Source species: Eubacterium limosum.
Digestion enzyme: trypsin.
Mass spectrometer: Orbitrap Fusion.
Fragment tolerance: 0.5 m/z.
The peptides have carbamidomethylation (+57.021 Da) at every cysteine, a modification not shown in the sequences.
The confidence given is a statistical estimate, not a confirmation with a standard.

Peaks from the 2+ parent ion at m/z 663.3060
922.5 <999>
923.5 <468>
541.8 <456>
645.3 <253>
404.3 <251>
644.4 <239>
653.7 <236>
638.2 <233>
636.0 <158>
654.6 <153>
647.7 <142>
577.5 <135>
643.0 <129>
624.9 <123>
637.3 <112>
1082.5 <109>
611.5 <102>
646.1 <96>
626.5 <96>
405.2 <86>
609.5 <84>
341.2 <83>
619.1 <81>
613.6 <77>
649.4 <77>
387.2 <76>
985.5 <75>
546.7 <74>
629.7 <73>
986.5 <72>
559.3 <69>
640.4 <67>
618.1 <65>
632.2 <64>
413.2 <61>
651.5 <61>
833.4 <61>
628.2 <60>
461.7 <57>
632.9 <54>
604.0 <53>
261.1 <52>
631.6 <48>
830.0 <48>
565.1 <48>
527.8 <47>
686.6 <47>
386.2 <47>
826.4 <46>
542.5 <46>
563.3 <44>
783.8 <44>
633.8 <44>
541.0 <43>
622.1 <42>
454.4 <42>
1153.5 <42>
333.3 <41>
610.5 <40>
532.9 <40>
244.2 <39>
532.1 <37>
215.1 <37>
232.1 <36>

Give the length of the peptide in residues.
Residue count: 12.

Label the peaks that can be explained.
y3 (341.2); b4-H2O (386.2); b4 or y7-H2O++ (404.3); y7++ (413.2); y9++ (541.8); y10++ (577.5); y8 (922.5); y8 iso1 (923.5); b9 (985.5); y9 or b10 (1082.5); y10 (1153.5)

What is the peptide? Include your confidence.
TAACPPEEEPPK, confident

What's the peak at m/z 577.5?
You are looking at y10++ at m/z 577.5, which corresponds to the last 10 residues (ACPPEEEPPK), charge 2+.